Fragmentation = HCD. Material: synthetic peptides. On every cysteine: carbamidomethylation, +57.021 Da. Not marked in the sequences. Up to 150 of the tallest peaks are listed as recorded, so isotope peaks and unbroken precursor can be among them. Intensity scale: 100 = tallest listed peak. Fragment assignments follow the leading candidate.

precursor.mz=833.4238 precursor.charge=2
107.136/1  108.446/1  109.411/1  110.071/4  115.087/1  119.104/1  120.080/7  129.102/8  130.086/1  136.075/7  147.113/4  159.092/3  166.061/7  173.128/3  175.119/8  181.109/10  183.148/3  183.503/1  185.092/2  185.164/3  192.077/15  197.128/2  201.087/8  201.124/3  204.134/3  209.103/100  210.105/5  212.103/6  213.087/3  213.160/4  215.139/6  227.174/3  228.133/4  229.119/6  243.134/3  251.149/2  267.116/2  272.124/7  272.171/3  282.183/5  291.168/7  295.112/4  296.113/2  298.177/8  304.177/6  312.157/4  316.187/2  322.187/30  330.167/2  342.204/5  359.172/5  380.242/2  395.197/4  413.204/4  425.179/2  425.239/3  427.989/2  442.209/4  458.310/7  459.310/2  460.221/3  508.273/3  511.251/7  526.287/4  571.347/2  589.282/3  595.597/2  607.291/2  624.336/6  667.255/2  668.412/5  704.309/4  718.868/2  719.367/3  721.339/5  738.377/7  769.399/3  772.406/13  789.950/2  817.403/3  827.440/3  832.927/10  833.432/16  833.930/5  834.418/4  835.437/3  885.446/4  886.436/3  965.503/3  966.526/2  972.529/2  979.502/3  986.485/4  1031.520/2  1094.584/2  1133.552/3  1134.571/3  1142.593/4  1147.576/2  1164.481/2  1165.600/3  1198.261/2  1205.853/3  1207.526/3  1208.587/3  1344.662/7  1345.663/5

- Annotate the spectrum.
  - 209.103: b2
- 322.187: b3
- 181.109: a2
- 129.102: y1-H2O
- 1344.662: y12
- 511.251: y5
- 291.168: y3
- 136.075: Imm-Y
- 738.377: y7
- 120.080: Imm-F
- 212.103: internal-PN
- 304.177: b3-H2O
- 624.336: y6
- 359.172: internal-PNF
- 1345.663: y12 isotope
- 210.105: b2 isotope
- 147.113: y1
- 885.446: y8
- 228.133: internal-NL
- 110.071: Imm-H
- 986.485: y9
- 460.221: internal-PNFT
- 204.134: y2
- 607.291: internal-PNFTF
- 251.149: internal-HI
- 130.086: y1-NH3

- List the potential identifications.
  - AHIPNFTFNLGYSGK | 0.99

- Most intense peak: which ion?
  m/z 209.103, ion b2, the first 2 residues (AH), charge 1+.

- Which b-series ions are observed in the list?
  b2 and b3.

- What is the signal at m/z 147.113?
  That's y1 at m/z 147.113, in other words the last residue (K), charge 1+.

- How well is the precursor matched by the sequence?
  Expected m/z 833.4228; deviation +1.2 ppm.